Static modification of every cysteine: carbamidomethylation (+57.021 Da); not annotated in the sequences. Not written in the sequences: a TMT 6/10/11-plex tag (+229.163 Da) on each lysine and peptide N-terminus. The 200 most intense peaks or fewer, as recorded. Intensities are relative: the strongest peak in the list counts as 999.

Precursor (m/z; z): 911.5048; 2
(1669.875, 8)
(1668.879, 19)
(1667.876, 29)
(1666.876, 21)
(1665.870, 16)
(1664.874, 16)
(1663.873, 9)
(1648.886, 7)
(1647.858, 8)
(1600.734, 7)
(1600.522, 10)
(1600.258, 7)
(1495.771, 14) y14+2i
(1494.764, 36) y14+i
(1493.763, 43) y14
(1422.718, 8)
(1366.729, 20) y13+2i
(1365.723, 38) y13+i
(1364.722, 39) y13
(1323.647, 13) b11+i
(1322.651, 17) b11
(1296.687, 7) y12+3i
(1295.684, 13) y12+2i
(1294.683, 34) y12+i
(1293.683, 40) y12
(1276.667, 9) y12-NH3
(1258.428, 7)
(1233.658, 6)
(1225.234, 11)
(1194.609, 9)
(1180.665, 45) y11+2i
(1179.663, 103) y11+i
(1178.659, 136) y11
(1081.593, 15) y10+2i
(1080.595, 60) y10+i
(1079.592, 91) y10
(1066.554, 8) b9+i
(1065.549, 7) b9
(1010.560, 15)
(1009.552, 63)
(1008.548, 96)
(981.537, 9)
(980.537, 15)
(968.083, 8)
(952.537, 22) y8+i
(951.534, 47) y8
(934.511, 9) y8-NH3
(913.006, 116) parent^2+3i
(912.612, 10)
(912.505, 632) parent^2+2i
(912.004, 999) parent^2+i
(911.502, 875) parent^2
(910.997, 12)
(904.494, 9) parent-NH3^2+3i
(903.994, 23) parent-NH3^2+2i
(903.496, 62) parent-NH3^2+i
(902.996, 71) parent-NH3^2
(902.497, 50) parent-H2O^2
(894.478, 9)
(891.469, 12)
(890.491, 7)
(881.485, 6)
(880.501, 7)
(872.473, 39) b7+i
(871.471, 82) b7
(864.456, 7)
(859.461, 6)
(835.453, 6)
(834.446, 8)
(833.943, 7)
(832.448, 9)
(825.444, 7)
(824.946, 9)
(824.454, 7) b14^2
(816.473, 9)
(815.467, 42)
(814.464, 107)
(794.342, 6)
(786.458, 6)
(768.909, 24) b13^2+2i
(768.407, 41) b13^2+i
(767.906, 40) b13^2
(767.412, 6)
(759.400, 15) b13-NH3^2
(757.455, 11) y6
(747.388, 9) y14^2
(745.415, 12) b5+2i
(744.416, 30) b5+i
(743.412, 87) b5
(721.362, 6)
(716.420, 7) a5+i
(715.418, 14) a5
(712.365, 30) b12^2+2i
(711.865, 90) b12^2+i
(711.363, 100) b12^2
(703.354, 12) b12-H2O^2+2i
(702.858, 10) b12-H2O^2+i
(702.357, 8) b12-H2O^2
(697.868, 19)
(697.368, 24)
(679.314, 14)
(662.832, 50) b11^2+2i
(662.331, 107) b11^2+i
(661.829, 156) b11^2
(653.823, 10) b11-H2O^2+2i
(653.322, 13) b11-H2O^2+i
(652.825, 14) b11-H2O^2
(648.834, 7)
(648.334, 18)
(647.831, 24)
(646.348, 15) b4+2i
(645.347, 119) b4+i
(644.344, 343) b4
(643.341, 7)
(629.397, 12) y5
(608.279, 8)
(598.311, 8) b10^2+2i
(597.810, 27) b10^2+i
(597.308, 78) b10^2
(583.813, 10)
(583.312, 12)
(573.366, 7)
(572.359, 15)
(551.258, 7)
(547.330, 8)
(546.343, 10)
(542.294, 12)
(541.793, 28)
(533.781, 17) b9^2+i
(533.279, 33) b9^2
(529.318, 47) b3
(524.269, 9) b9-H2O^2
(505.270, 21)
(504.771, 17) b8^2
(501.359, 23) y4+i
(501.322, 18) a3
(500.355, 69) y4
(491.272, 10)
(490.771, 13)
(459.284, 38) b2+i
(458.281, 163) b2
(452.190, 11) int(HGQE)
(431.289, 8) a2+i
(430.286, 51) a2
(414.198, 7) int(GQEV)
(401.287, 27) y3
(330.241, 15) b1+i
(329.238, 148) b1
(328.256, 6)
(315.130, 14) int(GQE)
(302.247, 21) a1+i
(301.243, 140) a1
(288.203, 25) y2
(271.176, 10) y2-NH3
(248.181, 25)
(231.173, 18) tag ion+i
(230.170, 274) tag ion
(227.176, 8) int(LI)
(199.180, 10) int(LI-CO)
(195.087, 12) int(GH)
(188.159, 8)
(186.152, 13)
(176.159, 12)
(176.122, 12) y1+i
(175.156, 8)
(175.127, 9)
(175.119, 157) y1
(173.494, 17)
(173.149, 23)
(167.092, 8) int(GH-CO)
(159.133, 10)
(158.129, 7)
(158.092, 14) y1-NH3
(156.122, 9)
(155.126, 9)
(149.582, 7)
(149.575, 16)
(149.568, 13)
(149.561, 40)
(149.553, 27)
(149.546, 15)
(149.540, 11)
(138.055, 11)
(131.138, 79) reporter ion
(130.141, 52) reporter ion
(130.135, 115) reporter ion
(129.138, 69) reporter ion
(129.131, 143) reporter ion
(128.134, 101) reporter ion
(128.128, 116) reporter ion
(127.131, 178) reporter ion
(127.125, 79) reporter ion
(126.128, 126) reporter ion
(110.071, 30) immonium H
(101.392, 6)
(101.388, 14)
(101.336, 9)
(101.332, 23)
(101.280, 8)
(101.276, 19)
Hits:
- VEADVAGHGQEVLIR	99%
PTMs: only the fixed ones
Monoisotopic mass: 1820.9948 Da
Precursor error: +0.2 ppm
Matched intensity: 85%
Bonds covered: 13 of 14
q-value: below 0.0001

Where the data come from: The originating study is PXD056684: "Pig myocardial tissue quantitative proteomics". The sample analysed here came from Sus scrofa domesticus. Digestion was done with trypsin. Fragmentation by HCD; spectra measured on Orbitrap Fusion.